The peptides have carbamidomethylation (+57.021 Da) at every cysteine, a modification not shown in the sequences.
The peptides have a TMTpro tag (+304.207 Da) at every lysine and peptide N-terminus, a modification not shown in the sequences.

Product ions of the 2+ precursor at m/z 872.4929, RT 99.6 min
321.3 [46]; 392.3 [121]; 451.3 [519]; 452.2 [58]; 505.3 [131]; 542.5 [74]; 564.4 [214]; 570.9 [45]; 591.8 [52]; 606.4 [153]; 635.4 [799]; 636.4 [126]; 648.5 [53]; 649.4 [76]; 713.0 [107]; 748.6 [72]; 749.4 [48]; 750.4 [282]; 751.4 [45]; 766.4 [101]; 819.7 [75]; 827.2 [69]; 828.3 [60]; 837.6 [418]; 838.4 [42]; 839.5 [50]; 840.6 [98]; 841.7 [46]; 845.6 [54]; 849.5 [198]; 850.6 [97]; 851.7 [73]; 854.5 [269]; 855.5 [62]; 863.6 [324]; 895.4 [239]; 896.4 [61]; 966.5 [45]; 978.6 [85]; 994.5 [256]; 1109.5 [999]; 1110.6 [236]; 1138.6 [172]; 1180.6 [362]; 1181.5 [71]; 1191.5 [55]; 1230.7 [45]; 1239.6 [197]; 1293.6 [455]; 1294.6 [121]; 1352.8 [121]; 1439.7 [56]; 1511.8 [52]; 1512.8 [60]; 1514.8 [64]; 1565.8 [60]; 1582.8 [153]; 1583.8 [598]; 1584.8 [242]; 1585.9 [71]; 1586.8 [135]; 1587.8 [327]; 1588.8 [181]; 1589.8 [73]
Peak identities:
* 451.3 = y1
* 564.4 = y2
* 635.4 = y3
* 750.4 = y4
* 849.5 = y5
* 978.6 = y6
* 1138.6 = y7
* 1239.6 = y8
* 1352.8 = y9
* 392.3 = b1
* 505.3 = b2
* 606.4 = b3
* 766.4 = b4
* 895.4 = b5
* 994.5 = b6
* 1109.5 = b7
* 1180.6 = b8
* 1293.6 = b9
* 966.5 = a6
* 863.6 = parent-H2O^2
* 452.2 = y1 M+1
* 636.4 = y3 M+1
* 751.4 = y4 M+1
* 850.6 = y5 M+1
* 896.4 = b5 M+1
* 1110.6 = b7 M+1
* 1181.5 = b8 M+1
* 1294.6 = b9 M+1
Proposed peptide: SLTCEVDALK (confidence 99%)
Modifications: only the fixed ones
Chemical formula: C63[13C]14H132N14[15N]4O24S
Matched intensity: 62%
Backbone bonds with an ion: 9 of 9
Protein match: Vimentin (VIM, P08670)
Taxon: Homo sapiens
Measured neutral mass: 1742.971 Da
Termini: one end was not made by the enzyme
Order not fixed by the main ion series: none

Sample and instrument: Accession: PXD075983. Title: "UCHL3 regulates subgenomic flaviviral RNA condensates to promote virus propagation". Source organism: Homo sapiens. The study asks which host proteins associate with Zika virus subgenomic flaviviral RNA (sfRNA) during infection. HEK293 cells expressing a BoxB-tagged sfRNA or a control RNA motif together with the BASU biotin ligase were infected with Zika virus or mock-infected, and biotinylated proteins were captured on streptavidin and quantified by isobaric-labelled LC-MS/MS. Sample conditions: strain: HEK293; material: streptavidin pulldown of cell lysate; extract: biotinylated proteins (BASU proximity labelling, streptavidin enrichment); mixed conditions: ZIKV sfRNA-BoxB or control RNA motif, Zika virus or mock infection. Protease for the digest: trypsin. Fragmentation: CID; instrument: Q Exactive HF. Expect fragment mass errors of up to 0.5 m/z.